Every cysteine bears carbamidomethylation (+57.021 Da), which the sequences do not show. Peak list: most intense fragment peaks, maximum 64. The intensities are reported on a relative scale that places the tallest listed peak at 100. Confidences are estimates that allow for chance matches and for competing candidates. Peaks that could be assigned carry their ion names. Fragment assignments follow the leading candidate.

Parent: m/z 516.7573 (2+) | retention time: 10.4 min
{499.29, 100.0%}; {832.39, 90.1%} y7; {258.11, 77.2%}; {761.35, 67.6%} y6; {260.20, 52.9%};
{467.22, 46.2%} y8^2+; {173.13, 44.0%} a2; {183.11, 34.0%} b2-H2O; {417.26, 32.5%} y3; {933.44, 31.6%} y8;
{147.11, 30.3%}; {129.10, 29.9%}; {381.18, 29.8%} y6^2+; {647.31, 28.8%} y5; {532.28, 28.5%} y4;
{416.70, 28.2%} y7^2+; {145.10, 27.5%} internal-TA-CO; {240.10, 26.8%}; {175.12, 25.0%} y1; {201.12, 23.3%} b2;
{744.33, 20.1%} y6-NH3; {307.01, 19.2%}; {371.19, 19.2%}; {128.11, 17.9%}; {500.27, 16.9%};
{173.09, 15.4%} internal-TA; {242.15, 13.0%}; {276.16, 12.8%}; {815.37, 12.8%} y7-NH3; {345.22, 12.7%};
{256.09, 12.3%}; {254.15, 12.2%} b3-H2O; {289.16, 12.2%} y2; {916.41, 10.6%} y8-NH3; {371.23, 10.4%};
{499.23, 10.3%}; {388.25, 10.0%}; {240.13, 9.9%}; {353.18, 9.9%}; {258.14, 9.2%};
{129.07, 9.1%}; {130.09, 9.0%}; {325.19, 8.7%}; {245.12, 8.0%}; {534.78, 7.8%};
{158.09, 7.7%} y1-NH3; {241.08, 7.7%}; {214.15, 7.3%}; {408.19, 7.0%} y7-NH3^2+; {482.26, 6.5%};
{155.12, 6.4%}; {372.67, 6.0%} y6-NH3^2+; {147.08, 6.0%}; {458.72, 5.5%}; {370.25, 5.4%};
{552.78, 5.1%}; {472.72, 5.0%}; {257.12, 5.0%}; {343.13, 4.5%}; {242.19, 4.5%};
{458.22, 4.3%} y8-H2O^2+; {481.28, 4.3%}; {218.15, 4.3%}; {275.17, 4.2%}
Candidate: VTANN(deam)DKNR (very strong)
Molecular formula: C40H69N15O17
Cleavages seen: 8 of 8
Species: Homo sapiens
Measured neutral mass: 1031.500 Da

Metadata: Derived from Homo sapiens. Recorded for this sample: clinical group: histologically normal; time: adult; material: platelets; extract: SDS-PAGE gel protein fractionation; method: gel fractionation, LTQ Orbitrap Elite; fraction: 01. Protease for the digest: trypsin. Fragmentation: HCD.